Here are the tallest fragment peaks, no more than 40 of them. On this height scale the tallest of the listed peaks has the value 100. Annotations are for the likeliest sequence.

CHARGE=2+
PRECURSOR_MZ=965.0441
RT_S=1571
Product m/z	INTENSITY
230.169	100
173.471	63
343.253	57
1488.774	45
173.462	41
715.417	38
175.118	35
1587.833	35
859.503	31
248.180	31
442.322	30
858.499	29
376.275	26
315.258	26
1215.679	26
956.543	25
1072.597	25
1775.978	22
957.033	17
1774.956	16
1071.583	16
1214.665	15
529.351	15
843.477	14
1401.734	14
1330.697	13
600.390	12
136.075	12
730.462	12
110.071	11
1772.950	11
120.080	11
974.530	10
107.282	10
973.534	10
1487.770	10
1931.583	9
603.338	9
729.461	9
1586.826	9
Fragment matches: 175.118 [y1+ +R] | 729.461 [y6+] | 858.499 [y7+ +E] | 973.534 [y8+ +D] | 1214.665 [y10+ +QI] | 1487.770 [y13+ +SAD] | 1586.826 [y14+ +V] | 343.253 [b1+ +[+229.1629]-I] | 442.322 [b2+ +V] | 529.351 [b3+ +S] | 600.390 [b4+ +A] | 715.417 [b5+ +D] | 843.477 [b6+ +Q] | 956.543 [b7+ +I] | 1071.583 [b8+ +D] | 315.258 [a1+] | 230.169 [intact tag] | 859.503 [y7+ isotope] | 974.530 [y8+ isotope]
Potential peptides:
1. [+229.1629]-IVSADQIDETQIVIR: 99%
Modifications: a TMT 6/10/11-plex tag on the N-terminus | Formula: C81[13C]4H146N21[15N]O28 | Monoisotopic mass: 1928.0781 Da | Precursor error: -2.3 ppm | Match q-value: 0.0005 | Species: Chaetomium thermophilum

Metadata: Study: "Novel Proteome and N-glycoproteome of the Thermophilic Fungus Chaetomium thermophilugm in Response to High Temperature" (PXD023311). This sample is of Thermochaetoides thermophila origin. Recorded for this sample: strain: CGMCC 3.17990; material: mycelium; medium: CCM medium; time: 3 days growth; temperature: 30, 50 and 55 °C mixed in one TMT set; fraction: 12. Enzyme: trypsin. Recorded with HCD fragmentation (instrument: Q Exactive Plus).